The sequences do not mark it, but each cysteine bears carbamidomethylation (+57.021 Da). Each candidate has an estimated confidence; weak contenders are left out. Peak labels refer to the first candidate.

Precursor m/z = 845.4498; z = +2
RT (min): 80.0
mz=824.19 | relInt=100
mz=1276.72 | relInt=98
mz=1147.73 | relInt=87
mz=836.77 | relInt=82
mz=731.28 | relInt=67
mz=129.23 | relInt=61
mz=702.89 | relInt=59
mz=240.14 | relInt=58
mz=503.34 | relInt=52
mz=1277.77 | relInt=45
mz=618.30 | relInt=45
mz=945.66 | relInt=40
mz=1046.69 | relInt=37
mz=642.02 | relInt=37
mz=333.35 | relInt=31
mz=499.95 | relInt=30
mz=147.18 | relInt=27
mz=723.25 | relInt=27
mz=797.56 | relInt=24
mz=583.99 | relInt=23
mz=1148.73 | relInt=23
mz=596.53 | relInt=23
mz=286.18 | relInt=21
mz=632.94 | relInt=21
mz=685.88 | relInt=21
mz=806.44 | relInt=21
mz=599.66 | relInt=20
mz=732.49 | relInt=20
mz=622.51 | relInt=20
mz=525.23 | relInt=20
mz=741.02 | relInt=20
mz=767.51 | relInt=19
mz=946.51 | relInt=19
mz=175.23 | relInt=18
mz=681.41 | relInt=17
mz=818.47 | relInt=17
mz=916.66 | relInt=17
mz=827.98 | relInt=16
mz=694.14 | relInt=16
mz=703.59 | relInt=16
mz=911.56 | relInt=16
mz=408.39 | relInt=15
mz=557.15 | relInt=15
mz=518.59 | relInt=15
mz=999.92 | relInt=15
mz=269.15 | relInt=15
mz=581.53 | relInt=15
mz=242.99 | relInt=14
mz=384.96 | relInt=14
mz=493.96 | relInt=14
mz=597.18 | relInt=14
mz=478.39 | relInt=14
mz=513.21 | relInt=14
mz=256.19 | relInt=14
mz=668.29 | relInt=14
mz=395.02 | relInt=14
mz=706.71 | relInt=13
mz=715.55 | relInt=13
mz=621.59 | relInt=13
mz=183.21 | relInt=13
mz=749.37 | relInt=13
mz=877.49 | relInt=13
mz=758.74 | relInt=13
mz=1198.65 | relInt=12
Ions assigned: a1 = 129.23; y1 = 147.18; b2 = 286.18; y3 = 333.35; y5 = 503.34; b4-18 = 525.23; y6 = 618.30; y13(2+) = 702.89; y7 = 731.28; y14(2+) = 767.51; precursor-18(2+) = 836.77; y9 = 945.66; y9 isotope = 946.51; y10 = 1046.69; y11 = 1147.73; y11 isotope = 1148.73; y12 = 1276.72; y12 isotope = 1277.77
Peptide call: (+43.01)-IEKETTTIIDGLGEK - low
Neutral mass: 1688.885 Da

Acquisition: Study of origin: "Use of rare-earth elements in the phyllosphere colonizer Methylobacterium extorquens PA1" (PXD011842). Sample: Methylorubrum extorquens PA1. Conditions of this sample: strain: PA1; material: bacterial cells. The proteins underwent trypsin digestion. The instrument in this experiment was Orbitrap Fusion; ions were fragmented by HCD. Fragment m/z values are accurate only to about 0.5.